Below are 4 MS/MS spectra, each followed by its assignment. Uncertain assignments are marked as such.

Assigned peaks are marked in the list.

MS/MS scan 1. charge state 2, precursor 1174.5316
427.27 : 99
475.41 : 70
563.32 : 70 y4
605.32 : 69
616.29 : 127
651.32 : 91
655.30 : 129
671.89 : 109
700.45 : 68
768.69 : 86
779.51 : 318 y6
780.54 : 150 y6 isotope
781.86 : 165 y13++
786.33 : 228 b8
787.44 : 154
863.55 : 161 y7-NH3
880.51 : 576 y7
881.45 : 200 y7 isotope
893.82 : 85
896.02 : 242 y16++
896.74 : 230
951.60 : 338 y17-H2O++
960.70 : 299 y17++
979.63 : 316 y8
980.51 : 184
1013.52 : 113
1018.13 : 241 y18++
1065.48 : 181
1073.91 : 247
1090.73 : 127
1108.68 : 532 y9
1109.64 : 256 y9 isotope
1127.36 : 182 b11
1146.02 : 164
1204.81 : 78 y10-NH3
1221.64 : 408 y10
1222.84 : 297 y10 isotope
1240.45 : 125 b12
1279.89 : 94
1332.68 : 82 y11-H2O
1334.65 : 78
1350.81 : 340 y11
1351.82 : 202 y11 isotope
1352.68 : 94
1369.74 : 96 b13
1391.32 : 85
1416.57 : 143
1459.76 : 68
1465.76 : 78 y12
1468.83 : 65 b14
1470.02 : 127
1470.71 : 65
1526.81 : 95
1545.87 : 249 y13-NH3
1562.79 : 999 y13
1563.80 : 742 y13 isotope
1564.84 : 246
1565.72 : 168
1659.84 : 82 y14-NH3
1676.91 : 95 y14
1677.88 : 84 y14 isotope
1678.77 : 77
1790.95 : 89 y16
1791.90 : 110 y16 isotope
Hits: {"AIEDEGGNPDEIEVTSEC[Carbamidomethyl]NK[Methyl]K": "70%", "AIEDEGGNPDEIEVTSE[Methyl]C[Carbamidomethyl]NKK": "10%", "AIEDEGGNPDEIEVTSEC[Carbamidomethyl]NKK[Methyl]": "5%"}
Precursor neutral mass: 2347.049 Da

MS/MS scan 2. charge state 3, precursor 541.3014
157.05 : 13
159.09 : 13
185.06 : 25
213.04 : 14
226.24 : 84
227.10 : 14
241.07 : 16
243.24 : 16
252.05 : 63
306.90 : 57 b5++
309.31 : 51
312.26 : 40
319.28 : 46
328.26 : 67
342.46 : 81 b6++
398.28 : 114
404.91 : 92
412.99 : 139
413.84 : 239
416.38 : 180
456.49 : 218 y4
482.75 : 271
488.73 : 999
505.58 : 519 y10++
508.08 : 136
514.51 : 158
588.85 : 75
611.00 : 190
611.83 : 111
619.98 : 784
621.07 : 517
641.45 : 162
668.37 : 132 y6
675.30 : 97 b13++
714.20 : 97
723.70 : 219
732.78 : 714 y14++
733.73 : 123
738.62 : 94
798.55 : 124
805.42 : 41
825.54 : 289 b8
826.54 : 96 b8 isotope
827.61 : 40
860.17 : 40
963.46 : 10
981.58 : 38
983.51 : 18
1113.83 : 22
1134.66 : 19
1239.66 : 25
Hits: {"RLARDAAAKPDPSPR as its M+1 isotope": "98%"}
Theoretical neutral mass: 1619.8856 Da | Precursor neutral mass: 1620.882 Da (M+1 peak)

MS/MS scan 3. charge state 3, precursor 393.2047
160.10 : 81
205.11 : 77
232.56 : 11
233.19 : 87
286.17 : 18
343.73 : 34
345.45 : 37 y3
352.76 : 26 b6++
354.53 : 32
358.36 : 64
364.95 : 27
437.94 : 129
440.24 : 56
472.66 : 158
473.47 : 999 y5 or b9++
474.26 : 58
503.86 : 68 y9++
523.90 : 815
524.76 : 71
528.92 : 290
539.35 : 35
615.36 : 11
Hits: {"VAVHC[Carbamidomethyl]HAGLGR as its M+1 isotope": "85%"}
Theoretical neutral mass: 1175.5982 Da | Precursor neutral mass: 1176.592 Da (M+1 peak)

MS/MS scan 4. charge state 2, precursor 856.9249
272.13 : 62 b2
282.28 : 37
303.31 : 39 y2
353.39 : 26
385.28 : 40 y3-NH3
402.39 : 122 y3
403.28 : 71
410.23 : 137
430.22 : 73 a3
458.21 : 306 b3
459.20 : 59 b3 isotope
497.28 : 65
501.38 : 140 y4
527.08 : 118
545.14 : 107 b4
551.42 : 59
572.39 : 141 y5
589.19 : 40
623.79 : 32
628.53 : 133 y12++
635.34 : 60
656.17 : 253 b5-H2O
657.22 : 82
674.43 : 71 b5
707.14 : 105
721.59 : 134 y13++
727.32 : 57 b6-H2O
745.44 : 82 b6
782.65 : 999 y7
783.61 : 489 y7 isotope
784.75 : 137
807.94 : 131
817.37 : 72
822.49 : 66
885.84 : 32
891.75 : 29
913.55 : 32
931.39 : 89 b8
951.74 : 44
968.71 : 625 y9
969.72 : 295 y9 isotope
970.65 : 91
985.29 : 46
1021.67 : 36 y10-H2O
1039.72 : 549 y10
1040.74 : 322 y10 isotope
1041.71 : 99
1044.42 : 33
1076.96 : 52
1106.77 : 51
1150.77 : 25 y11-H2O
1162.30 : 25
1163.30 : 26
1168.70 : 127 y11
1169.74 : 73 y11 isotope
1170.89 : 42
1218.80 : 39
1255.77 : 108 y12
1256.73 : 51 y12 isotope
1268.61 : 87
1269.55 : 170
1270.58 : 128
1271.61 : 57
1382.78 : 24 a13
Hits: {"C[Pyro-carbamidomethyl]QWSEADAPLAVVKR": "75%"}
Precursor neutral mass: 1711.835 Da

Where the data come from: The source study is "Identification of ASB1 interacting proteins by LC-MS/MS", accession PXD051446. Sample organism: Mus musculus. Protein digestion was performed with trypsin. Run on LTQ Orbitrap Velos. Fragments were measured at unit resolution, so match them within 0.5 m/z.